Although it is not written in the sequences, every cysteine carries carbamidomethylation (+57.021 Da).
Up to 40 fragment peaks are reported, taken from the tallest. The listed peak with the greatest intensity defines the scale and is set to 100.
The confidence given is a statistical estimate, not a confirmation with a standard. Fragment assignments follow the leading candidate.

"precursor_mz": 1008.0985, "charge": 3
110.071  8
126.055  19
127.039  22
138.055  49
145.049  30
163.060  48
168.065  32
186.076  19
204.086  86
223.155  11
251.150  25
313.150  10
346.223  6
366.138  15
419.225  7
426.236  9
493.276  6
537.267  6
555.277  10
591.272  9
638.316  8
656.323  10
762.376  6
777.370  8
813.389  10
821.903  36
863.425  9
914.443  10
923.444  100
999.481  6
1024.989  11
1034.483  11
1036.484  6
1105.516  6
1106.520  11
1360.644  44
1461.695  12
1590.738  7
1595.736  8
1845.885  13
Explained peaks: 591.272 y5, 777.370 y7 +SV, 1036.484 y10 +STA, 251.150 b2 +HL, 493.276 b4 +LE, 346.223 b3-H2O, 223.155 a2, 138.055 oxonium HexNAc fragment, 168.065 oxonium HexNAc-2H2O, 186.076 oxonium HexNAc-H2O, 204.086 oxonium HexNAc, 366.138 oxonium HexHexNAc, 821.903 Y0 2+, 923.444 Y1 2+, 1024.989 Y2 2+, 1845.885 Y1, 110.071 Imm-H
Potential peptides:
  HLLEN[Glycan:HexNAc2Hex6]STASVSEAER as its M+1 isotope (highly likely, 90%)
Modifications: an N-glycan of composition HexNAc2Hex6 on N5 | Calculated mass: 3020.2715 Da | Bonds covered: 5 of 14 | From protein: Endothelin-converting enzyme 1 (ECE1, P42892) | Position in protein: 162-176 | Protein's organism: Homo sapiens | Residues the ladder does not order: H1-L2, L3-E4, S6-A8, S9-V10, S11-R15

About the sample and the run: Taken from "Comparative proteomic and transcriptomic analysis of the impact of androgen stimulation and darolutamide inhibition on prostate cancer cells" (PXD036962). Derived from Homo sapiens. The sample: strain: VCaP; material: prostate cancer cell line. Digestion: trypsin. Fragmentation was carried out by HCD, with Q Exactive Plus as the instrument.